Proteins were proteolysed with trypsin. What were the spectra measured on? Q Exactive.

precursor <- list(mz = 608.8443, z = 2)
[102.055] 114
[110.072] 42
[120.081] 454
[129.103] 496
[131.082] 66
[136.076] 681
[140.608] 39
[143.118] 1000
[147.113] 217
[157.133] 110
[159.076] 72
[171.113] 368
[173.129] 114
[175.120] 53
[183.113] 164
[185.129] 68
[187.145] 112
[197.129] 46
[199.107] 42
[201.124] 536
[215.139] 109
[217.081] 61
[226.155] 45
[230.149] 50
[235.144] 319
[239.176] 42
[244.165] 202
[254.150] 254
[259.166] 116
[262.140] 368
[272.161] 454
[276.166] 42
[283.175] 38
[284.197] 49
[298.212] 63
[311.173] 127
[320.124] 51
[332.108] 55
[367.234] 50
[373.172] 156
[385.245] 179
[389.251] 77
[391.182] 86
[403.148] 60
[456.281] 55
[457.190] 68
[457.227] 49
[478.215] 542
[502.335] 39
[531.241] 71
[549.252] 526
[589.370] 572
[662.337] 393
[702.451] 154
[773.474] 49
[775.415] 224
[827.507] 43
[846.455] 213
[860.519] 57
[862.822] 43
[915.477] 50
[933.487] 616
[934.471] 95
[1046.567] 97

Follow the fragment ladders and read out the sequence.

Given a precursor m/z of 608.8443 and a charge of 2+, the neutral mass equals 1215.674 Da.

Stepping through the y ions from the C-terminus, beginning from water plus a proton (19.018):
y1 147.113: +128.095 = K
y2 262.140: +115.027 = D
y3 391.182: +129.042 = E
y4 478.215: +87.033 = S
y5 549.252: +71.037 = A
y6 662.337: +113.085 = L/I
y7 775.415: +113.078 = L/I
y8 846.455: +71.040 = A
y9 933.487: +87.032 = S
y10 1046.567: +113.080 = L/I
Step from the final y ion to the whole peptide (MH+): 170.11 = perhaps A + V, or G + L/I (order unknown)

b ladder as read from the N-terminus, with a proton (1.007) as the base:
b2 171.113: +170.106 = perhaps A + V, or G + L/I (order unknown)
b3 284.197: +113.084 = L/I

These singly charged ions give only part of the sequence: <170.106>LSALLASEDK. Any L could be I.

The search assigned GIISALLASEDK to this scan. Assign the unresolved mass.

170.106: GI, 170.106 by calculation
Total: 1215.671 Da calculated, 1215.674 Da from the precursor.

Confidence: 0.99
Assignments:
| m/z | ion |
|---|---|
| 102.055 | Imm-E |
| 129.103 | y1-H2O |
| 131.082 | SA-CO internal |
| 143.118 | a2 |
| 147.113 | y1 |
| 157.133 | AL-CO internal |
| 159.076 | SA internal |
| 171.113 | b2 |
| 173.129 | IS-CO internal |
| 183.113 | IS-H2O internal |
| 185.129 | AL internal |
| 201.124 | IS internal |
| 217.081 | SE internal |
| 254.150 | ISA-H2O internal |
| 262.140 | y2 |
| 272.161 | ISA internal |
| 284.197 | b3 |
| 298.212 | ALL internal |
| 332.108 | SED internal |
| 373.172 | y3-H2O |
| 385.245 | IISA internal |
| 391.182 | y3 |
| 403.148 | ASED internal |
| 478.215 | y4 |
| 531.241 | y5-H2O |
| 549.252 | y5 |
| 662.337 | y6 |
| 775.415 | y7 |
| 846.455 | y8 |
| 915.477 | y9-H2O |
| 933.487 | y9 |
| 1046.567 | y10 |
Another precursor seems to contribute: TKPETEFESAISILTR, 3+, precursor 607.99. Ions: y1 175.120, b2 230.149, y2 276.166, y3 389.251, y4 502.335, y5 589.370, y6 702.451, y8 860.519